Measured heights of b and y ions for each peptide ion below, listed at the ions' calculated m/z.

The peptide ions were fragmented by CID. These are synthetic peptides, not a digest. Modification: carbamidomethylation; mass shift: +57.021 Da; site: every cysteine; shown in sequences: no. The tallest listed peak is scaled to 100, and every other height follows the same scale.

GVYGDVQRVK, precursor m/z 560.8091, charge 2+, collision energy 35
add_peak(157.097, 1) [b(2)];
add_peak(246.181, 2) [y(2)];
add_peak(315.208, 3) [y(5)^2];
add_peak(320.160, 2) [b(3)];
add_peak(372.722, 3) [y(6)^2];
add_peak(377.182, 1) [b(4)];
add_peak(401.233, 11) [y(7)^2];
add_peak(402.282, 9) [y(3)];
add_peak(438.222, 4) [b(8)^2];
add_peak(482.764, 100) [y(8)^2];
add_peak(487.756, 1) [b(9)^2];
add_peak(492.209, 5) [b(5)];
add_peak(530.341, 15) [y(4)];
add_peak(591.277, 2) [b(6)];
add_peak(629.409, 26) [y(5)];
add_peak(719.336, 3) [b(7)];
add_peak(744.436, 9) [y(6)];
add_peak(801.458, 26) [y(7)];
add_peak(875.437, 5) [b(8)];
add_peak(964.521, 14) [y(8)];
add_peak(974.505, 8) [b(9)];
add_peak(1063.589, 1) [y(9)]

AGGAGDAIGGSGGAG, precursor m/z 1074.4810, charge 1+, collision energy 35
add_peak(314.146, 1) [b(5)];
add_peak(348.151, 1) [y(5)];
add_peak(405.173, 1) [y(6)];
add_peak(429.173, 6) [b(6)];
add_peak(462.194, 14) [y(7)];
add_peak(500.210, 9) [b(7)];
add_peak(575.278, 27) [y(8)];
add_peak(613.294, 45) [b(8)];
add_peak(646.315, 16) [y(9)];
add_peak(670.315, 9) [b(9)];
add_peak(727.337, 9) [b(10)];
add_peak(761.342, 4) [y(10)];
add_peak(814.369, 24) [b(11)];
add_peak(818.364, 17) [y(11)];
add_peak(871.390, 17) [b(12)];
add_peak(889.401, 6) [y(12)];
add_peak(928.412, 23) [b(13)];
add_peak(946.422, 26) [y(13)];
add_peak(999.449, 100) [b(14)];
add_peak(1003.444, 3) [y(14)]

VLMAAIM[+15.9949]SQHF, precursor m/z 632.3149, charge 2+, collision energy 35
add_peak(213.160, 10) [b(2)];
add_peak(303.145, 12) [y(2)];
add_peak(333.139, 1) [y(5)^2];
add_peak(344.200, 6) [b(3)];
add_peak(415.237, 11) [b(4)];
add_peak(425.200, 3) [y(7)^2];
add_peak(431.204, 10) [y(3)];
add_peak(486.274, 20) [b(5)];
add_peak(518.236, 53) [y(4)];
add_peak(526.239, 60) [y(9)^2];
add_peak(549.775, 100) [b(10)^2];
add_peak(582.781, 15) [y(10)^2];
add_peak(599.359, 29) [b(6)];
add_peak(665.271, 35) [y(5)];
add_peak(746.394, 39) [b(7)];
add_peak(778.355, 42) [y(6)];
add_peak(833.426, 15) [b(8)];
add_peak(849.392, 32) [y(7)];
add_peak(920.429, 27) [y(8)];
add_peak(961.485, 15) [b(9)];
add_peak(1051.470, 39) [y(9)];
add_peak(1098.543, 7) [b(10)];
add_peak(1164.554, 1) [y(10)]

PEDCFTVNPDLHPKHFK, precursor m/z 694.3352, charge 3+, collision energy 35
add_peak(216.124, 1) [y(3)^2];
add_peak(227.103, 10) [b(2)];
add_peak(280.171, 1) [y(4)^2];
add_peak(294.181, 6) [y(2)];
add_peak(342.130, 13) [b(3)];
add_peak(397.227, 5) [y(6)^2];
add_peak(431.240, 9) [y(3)];
add_peak(453.769, 18) [y(7)^2];
add_peak(502.160, 8) [b(4)];
add_peak(511.283, 4) [y(8)^2];
add_peak(559.809, 20) [y(9)^2];
add_peak(616.830, 22) [y(10)^2];
add_peak(649.229, 14) [b(5)];
add_peak(656.388, 49) [y(5)];
add_peak(666.365, 31) [y(11)^2];
add_peak(713.309, 12) [b(12)^2];
add_peak(716.888, 30) [y(12)^2];
add_peak(750.276, 6) [b(6)];
add_peak(761.835, 1) [b(13)^2];
add_peak(790.423, 28) [y(13)^2];
add_peak(793.447, 9) [y(6)];
add_peak(825.883, 11) [b(14)^2];
add_peak(849.345, 7) [b(7)];
add_peak(870.438, 28) [y(14)^2];
add_peak(894.412, 4) [b(15)^2];
add_peak(906.531, 8) [y(7)];
add_peak(927.951, 100) [y(15)^2];
add_peak(963.388, 9) [b(8)];
add_peak(967.946, 22) [b(16)^2];
add_peak(992.473, 23) [y(16)^2];
add_peak(1021.558, 2) [y(8)];
add_peak(1060.440, 1) [b(9)];
add_peak(1118.611, 11) [y(9)];
add_peak(1175.467, 17) [b(10)];
add_peak(1232.653, 3) [y(10)];
add_peak(1288.551, 4) [b(11)];
add_peak(1331.722, 1) [y(11)];
add_peak(1425.610, 3) [b(12)];
add_peak(1432.770, 1) [y(12)];
add_peak(1650.758, 1) [b(14)]

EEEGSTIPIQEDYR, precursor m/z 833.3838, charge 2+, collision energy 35
add_peak(259.092, 1) [b(2)];
add_peak(338.182, 2) [y(2)];
add_peak(388.135, 1) [b(3)];
add_peak(445.157, 1) [b(4)];
add_peak(453.209, 2) [y(3)];
add_peak(460.727, 1) [y(7)^2];
add_peak(517.269, 1) [y(8)^2];
add_peak(532.189, 1) [b(5)];
add_peak(582.252, 3) [y(4)];
add_peak(611.309, 1) [y(10)^2];
add_peak(633.236, 2) [b(6)];
add_peak(639.820, 1) [y(11)^2];
add_peak(704.341, 2) [y(12)^2];
add_peak(710.310, 27) [y(5)];
add_peak(746.320, 17) [b(7)];
add_peak(768.862, 1) [y(13)^2];
add_peak(843.373, 1) [b(8)];
add_peak(920.447, 100) [y(7)];
add_peak(956.457, 1) [b(9)];
add_peak(1033.531, 6) [y(8)];
add_peak(1084.516, 1) [b(10)];
add_peak(1134.579, 4) [y(9)];
add_peak(1213.558, 1) [b(11)];
add_peak(1221.611, 1) [y(10)];
add_peak(1278.632, 2) [y(11)];
add_peak(1328.585, 1) [b(12)];
add_peak(1407.675, 1) [y(12)];
add_peak(1491.649, 1) [b(13)]

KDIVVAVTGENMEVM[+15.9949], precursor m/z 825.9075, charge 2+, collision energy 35
add_peak(244.129, 2) [b(2)];
add_peak(265.122, 4) [y(2)];
add_peak(357.213, 4) [b(3)];
add_peak(363.231, 1) [b(7)^2];
add_peak(394.164, 2) [y(3)];
add_peak(442.266, 1) [b(9)^2];
add_peak(456.282, 12) [b(4)];
add_peak(525.205, 3) [y(4)];
add_peak(555.350, 35) [b(5)];
add_peak(626.387, 25) [b(6)];
add_peak(629.329, 1) [b(12)^2];
add_peak(639.248, 7) [y(5)];
add_peak(693.850, 9) [b(13)^2];
add_peak(725.456, 100) [b(7)];
add_peak(743.385, 21) [b(14)^2];
add_peak(768.290, 3) [y(6)];
add_peak(883.525, 3) [b(9)];
add_peak(926.359, 89) [y(8)];
add_peak(1012.567, 9) [b(10)];
add_peak(1025.428, 18) [y(9)];
add_peak(1096.465, 32) [y(10)];
add_peak(1126.610, 3) [b(11)];
add_peak(1195.533, 13) [y(11)];
add_peak(1257.651, 5) [b(12)];
add_peak(1294.602, 4) [y(12)];
add_peak(1386.693, 11) [b(13)];
add_peak(1407.686, 1) [y(13)];
add_peak(1485.762, 12) [b(14)];
add_peak(1522.713, 1) [y(14)]

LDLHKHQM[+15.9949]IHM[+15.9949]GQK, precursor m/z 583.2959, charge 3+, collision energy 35
add_peak(229.118, 4) [b(2)];
add_peak(240.118, 1) [y(4)^2];
add_peak(240.134, 1) [b(4)^2];
add_peak(275.171, 2) [y(2)];
add_peak(304.182, 1) [b(5)^2];
add_peak(332.193, 1) [y(3)];
add_peak(342.202, 2) [b(3)];
add_peak(365.189, 2) [y(6)^2];
add_peak(436.741, 3) [b(7)^2];
add_peak(438.707, 3) [y(7)^2];
add_peak(479.228, 19) [y(4)];
add_peak(479.261, 19) [b(4)];
add_peak(502.736, 12) [y(8)^2];
add_peak(510.258, 11) [b(8)^2];
add_peak(566.800, 16) [b(9)^2];
add_peak(571.266, 100) [y(9)^2];
add_peak(607.356, 14) [b(5)];
add_peak(616.287, 9) [y(5)];
add_peak(635.313, 36) [y(10)^2];
add_peak(635.330, 36) [b(10)^2];
add_peak(703.843, 30) [y(11)^2];
add_peak(708.847, 4) [b(11)^2];
add_peak(729.371, 9) [y(6)];
add_peak(737.358, 12) [b(12)^2];
add_peak(744.415, 9) [b(6)];
add_peak(760.385, 17) [y(12)^2];
add_peak(801.387, 26) [b(13)^2];
add_peak(817.898, 5) [y(13)^2];
add_peak(872.474, 1) [b(7)];
add_peak(876.407, 4) [y(7)];
add_peak(1004.465, 1) [y(8)];
add_peak(1019.509, 3) [b(8)];
add_peak(1132.593, 1) [b(9)];
add_peak(1141.524, 1) [y(9)];
add_peak(1269.619, 1) [y(10)];
add_peak(1269.652, 1) [b(10)]

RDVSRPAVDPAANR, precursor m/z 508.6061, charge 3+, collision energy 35
add_peak(175.119, 2) [y(1)];
add_peak(186.106, 1) [b(3)^2];
add_peak(216.122, 1) [y(4)^2];
add_peak(264.648, 1) [y(5)^2];
add_peak(272.135, 3) [b(2)];
add_peak(289.162, 1) [y(2)];
add_peak(307.672, 6) [b(5)^2];
add_peak(322.162, 1) [y(6)^2];
add_peak(356.198, 1) [b(6)^2];
add_peak(360.199, 1) [y(3)];
add_peak(371.204, 1) [b(3)];
add_peak(391.717, 1) [b(7)^2];
add_peak(407.214, 1) [y(8)^2];
add_peak(431.236, 1) [y(4)];
add_peak(441.251, 2) [b(8)^2];
add_peak(455.741, 1) [y(9)^2];
add_peak(458.236, 1) [b(4)];
add_peak(498.765, 100) [b(9)^2];
add_peak(528.289, 67) [y(5)];
add_peak(547.291, 1) [b(10)^2];
add_peak(577.307, 1) [y(11)^2];
add_peak(582.810, 3) [b(11)^2];
add_peak(614.337, 1) [b(5)];
add_peak(618.328, 4) [b(12)^2];
add_peak(626.841, 3) [y(12)^2];
add_peak(643.316, 2) [y(6)];
add_peak(675.350, 6) [b(13)^2];
add_peak(684.355, 6) [y(13)^2];
add_peak(711.390, 1) [b(6)];
add_peak(742.384, 1) [y(7)];
add_peak(782.427, 1) [b(7)];
add_peak(813.421, 1) [y(8)];
add_peak(881.495, 1) [b(8)];
add_peak(910.474, 3) [y(9)];
add_peak(996.522, 1) [b(9)]

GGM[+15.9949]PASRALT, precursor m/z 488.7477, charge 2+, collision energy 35
add_peak(233.150, 2) [y(2)];
add_peak(262.086, 9) [b(3)];
add_peak(274.164, 1) [y(5)^2];
add_peak(304.187, 1) [y(3)];
add_peak(337.158, 1) [b(7)^2];
add_peak(358.208, 1) [y(7)^2];
add_peak(359.138, 1) [b(4)];
add_peak(372.677, 2) [b(8)^2];
add_peak(429.219, 100) [b(9)^2];
add_peak(431.726, 7) [y(8)^2];
add_peak(460.237, 3) [y(9)^2];
add_peak(460.288, 3) [y(4)];
add_peak(517.208, 2) [b(6)];
add_peak(547.320, 4) [y(5)];
add_peak(618.357, 1) [y(6)];
add_peak(673.309, 2) [b(7)];
add_peak(715.410, 43) [y(7)];
add_peak(744.346, 5) [b(8)];
add_peak(857.430, 12) [b(9)];
add_peak(862.445, 1) [y(8)];
add_peak(919.467, 1) [y(9)]